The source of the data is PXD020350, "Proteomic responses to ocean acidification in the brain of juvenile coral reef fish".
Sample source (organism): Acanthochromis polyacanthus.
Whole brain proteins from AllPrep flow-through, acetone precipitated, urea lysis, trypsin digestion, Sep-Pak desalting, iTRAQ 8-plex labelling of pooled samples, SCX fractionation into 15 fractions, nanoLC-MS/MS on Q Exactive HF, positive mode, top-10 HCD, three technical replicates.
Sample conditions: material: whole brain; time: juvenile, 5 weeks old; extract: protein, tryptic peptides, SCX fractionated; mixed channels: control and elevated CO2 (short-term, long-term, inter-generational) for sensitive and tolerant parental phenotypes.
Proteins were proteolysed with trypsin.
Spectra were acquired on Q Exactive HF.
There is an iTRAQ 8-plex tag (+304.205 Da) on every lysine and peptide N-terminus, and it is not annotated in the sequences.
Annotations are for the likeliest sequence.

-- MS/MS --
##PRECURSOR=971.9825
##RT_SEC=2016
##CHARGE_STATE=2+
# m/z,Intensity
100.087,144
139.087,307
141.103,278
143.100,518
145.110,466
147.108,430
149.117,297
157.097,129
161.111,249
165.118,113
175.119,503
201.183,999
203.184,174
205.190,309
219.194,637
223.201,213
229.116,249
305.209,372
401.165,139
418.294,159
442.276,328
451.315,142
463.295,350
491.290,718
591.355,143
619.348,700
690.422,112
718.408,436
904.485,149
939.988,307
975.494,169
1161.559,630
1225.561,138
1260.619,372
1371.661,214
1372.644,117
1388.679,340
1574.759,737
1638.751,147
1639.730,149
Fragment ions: 175.119 (y(1) +R), 1225.561 (y(10)), 491.290 (b(1) +W), 619.348 (b(2) +Q), 718.408 (b(3) +V), 904.485 (b(5) +GE), 442.276 (y(4)-CH4SO), 975.494 (y(8)-CH4SO), 1260.619 (y(11)-CH4SO), 1388.679 (y(12)-CH4SO), 463.295 (a(1)), 591.355 (a(2)), 690.422 (a(3)), 939.988 (parent-CH4SO^2), 305.209 (tag ion)
Peptide candidates: {"WQVGEQEFEALM[Oxidation]R": 0.90}
Formula: C79[13C]7H131N22[15N]O26S; Calculated monoisotopic mass: 1941.9562 Da; Observed mass: 1941.950 Da